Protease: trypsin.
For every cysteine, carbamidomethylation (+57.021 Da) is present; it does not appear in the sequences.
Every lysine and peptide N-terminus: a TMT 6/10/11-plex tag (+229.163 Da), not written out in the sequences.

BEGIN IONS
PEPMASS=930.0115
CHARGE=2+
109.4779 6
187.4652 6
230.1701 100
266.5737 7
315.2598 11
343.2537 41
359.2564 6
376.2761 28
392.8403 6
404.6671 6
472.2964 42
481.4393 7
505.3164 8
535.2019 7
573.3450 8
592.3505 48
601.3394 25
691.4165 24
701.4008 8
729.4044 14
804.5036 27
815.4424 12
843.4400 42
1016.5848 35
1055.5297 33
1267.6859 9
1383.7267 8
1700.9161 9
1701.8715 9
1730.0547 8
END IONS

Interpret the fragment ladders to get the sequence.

The precursor has m/z 930.0115 and charge 2+, which gives a neutral mass of 1858.008 Da.

y series, read from the C-terminus, starting from water plus a proton (19.018):
y1 376.2761: +357.2583 = K(+229.16)
y2 505.3164: +129.0403 = E
y3 592.3505: +87.0341 = S
y4 691.4165: +99.0660 = V
y5 804.5036: +113.0871 = L/I
y7 1016.5848: +212.0812 = possibly D + P
Last y ion to MH+: 842.43 = an unassigned stretch

b series read N-terminus first; origin at a proton (1.007):
b1 343.2537: +342.2464 = L/I with the terminal +229.16
b2 472.2964: +129.0427 = E
b3 601.3394: +129.0430 = E
b4 729.4044: +128.0650 = Q
b5 843.4400: +114.0356 = N
b7 1055.5297: +212.0897 = possibly D + P
b9 1267.6859: +212.1562 = possibly L/I + V
What remains between the final b ion and the whole peptide (MH+, less water)? 573.32 = an unassigned stretch

So far the sequence reads LEEQN{212.0897}LVSEK, with masses in place of the unread parts. I and L are not distinguished.

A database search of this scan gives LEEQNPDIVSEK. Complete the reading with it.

212.0897 = PD (calculated 212.080)
Whole peptide: calculated 1858.009 Da, measured 1858.008.

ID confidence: 99%
Fragment assignments:
whole tag: 230.1701
a1: 315.2598
b1: 343.2537
y1: 376.2761
b2: 472.2964
y2: 505.3164
a3: 573.3450
y3: 592.3505
b3: 601.3394
y4: 691.4165
a4: 701.4008
b4: 729.4044
y5: 804.5036
a5: 815.4424
b5: 843.4400
y7: 1016.5848
b7: 1055.5297
b9: 1267.6859